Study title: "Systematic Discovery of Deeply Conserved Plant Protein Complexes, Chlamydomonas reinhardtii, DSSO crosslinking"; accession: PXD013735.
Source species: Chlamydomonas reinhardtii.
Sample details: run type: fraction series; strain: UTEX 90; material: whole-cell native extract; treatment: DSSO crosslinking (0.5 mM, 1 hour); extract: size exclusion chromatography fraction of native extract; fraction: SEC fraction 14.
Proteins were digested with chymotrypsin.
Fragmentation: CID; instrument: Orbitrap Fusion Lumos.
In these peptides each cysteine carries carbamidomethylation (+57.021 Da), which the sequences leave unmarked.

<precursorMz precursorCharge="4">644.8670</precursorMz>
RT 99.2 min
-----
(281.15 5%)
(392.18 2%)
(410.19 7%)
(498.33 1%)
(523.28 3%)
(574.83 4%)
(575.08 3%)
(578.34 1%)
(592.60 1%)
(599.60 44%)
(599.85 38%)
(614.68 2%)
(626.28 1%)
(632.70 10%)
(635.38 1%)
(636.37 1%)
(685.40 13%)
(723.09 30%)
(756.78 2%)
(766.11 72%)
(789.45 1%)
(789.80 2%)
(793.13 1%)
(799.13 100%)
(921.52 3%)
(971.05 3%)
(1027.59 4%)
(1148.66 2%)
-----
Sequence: KIVGKTVESVVLDETKDVLLEVY, 90%
Modifications: none
Formula: C117H198N26O38
Mass error: +1.1 ppm
Bond coverage: 6 of 22
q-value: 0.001
Protein match: Protein disulfide-isomerase (PDI, O48949)
Protein positions: 397-419
Organism: Chlamydomonas reinhardtii
Order not shown by the fragments: K1-D17
Annotated peaks:
  281.15 y2+
  392.18 y3-H2O+
  410.19 y3+
  523.28 y4+
  614.68 b17+++
  636.37 y5+
  685.40 b19+++
  723.09 b20+++
  766.11 b21+++
  799.13 b22+++
  921.52 b17++
  971.05 b18++
  1027.59 b19++
  1148.66 b21++